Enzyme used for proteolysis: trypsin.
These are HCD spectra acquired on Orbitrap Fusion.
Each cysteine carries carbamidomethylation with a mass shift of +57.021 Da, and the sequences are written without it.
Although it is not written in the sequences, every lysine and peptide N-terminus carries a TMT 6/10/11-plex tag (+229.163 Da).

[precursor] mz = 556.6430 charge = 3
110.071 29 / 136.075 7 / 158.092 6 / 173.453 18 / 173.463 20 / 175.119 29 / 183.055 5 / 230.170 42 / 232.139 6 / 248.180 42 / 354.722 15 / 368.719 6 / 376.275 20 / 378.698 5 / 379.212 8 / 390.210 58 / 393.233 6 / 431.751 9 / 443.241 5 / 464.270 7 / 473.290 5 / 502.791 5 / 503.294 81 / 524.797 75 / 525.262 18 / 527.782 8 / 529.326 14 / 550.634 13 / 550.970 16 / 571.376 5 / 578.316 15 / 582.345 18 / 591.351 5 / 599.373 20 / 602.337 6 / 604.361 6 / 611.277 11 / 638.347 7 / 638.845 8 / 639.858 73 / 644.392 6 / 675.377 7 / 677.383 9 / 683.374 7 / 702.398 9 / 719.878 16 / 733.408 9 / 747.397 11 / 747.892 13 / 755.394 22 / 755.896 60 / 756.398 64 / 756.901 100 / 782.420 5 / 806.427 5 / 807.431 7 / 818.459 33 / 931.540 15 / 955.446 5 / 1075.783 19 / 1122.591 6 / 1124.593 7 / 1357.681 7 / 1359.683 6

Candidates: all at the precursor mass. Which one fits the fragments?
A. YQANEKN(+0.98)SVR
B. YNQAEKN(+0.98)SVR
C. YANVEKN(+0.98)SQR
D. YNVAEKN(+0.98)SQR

C

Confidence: 99%
Matched peaks:
- Imm-Y, 136.08
- y1-NH3, 158.09
- y1, 175.12
- whole tag, 230.17
- y3, 390.21
- b1, 393.23
- y5²⁺, 431.75
- b2, 464.27
- precursor-H2O³⁺, 550.63
- precursor-NH3³⁺, 550.97
- b3, 578.32
- b6²⁺, 582.35
- internal-EKN(+0.98), 602.34
- y9²⁺, 638.35
- y9²⁺+i, 638.85
- b7²⁺, 639.86
- b4, 677.38
- b8²⁺, 683.37
- b9²⁺, 747.40
- b9²⁺+i, 747.89
- b5, 806.43